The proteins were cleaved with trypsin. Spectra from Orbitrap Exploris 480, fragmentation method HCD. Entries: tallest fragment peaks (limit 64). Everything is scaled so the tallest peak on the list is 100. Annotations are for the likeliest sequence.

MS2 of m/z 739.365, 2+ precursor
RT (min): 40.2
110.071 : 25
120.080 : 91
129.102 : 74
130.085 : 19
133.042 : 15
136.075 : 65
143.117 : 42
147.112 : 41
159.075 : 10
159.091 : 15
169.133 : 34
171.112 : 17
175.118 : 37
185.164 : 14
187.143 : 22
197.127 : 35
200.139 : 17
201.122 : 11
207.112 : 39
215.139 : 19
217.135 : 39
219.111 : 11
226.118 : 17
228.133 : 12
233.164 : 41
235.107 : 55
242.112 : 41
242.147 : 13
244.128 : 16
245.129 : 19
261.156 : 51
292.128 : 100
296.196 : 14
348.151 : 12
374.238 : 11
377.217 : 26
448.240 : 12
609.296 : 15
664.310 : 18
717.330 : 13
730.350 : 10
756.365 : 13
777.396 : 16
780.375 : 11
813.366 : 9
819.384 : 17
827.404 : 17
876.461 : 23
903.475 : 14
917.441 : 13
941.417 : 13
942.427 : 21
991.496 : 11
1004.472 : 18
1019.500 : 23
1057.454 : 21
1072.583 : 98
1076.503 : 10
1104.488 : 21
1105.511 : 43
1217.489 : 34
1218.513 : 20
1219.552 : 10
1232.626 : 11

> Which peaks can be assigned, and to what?
y1: 147.112
y2: 261.156
y3: 374.238
y7: 780.375
y8: 917.441
y9: 1004.472
y10: 1105.511
b2: 159.075
b8: 813.366
b10: 941.417
b11: 1104.488
b12²⁺: 609.296
y1-H2O: 129.102
y1-NH3: 130.085
y2-NH3: 244.128
b3-H2O: 242.112
prec-H2O²⁺: 730.350
int(AGY): 292.128
immonium H: 110.071
immonium Y: 136.075

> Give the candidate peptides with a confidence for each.
ASTITSHDAGYINK, probability 99%

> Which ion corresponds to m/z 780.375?
Assignment for m/z 780.375: y7, i.e. the last 7 residues (DAGYINK), charge 1+.

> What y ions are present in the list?
y1, y2, y3, y7, y8, y9 and y10.